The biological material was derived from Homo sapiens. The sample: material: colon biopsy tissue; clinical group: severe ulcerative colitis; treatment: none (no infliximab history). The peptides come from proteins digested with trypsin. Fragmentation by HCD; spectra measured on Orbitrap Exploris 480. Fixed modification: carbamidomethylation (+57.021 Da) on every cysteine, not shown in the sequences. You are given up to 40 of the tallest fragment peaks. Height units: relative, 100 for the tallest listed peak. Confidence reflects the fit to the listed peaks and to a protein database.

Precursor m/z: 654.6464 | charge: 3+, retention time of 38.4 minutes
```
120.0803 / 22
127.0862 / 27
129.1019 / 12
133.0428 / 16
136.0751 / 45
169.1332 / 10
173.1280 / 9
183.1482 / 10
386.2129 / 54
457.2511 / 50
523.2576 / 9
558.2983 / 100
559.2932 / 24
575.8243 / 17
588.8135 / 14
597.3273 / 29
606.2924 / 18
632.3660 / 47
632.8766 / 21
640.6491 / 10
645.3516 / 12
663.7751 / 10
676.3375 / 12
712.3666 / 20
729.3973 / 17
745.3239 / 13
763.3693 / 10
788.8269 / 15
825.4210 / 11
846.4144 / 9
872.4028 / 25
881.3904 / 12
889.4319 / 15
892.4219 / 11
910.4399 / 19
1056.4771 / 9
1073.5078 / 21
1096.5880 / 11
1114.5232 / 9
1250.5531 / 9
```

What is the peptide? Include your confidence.
NPIDHVSFYCK[+43.0058]TAPNR
How sure: fairly confident

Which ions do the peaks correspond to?
386.2129 → y3+
457.2511 → y4+
558.2983 → y5+
729.3973 → y6+
889.4319 → y7+
676.3375 → b6+
763.3693 → b7+
910.4399 → b8+
1073.5078 → b9+
712.3666 → y6-NH3+
872.4028 → y7-NH3+
892.4219 → b8-H2O+
1056.4771 → b9-NH3+
120.0803 → immonium F
133.0428 → immonium C(cam)
136.0751 → immonium Y

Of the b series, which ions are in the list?
b6, b7, b8 and b9.

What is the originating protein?
Deoxynucleoside triphosphate triphosphohydrolase SAMHD1 (SAMHD1, Q9Y3Z3), residues 513 to 528.

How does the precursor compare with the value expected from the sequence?
The theoretical value, m/z 654.6477, yields a relative error of -2.0 ppm.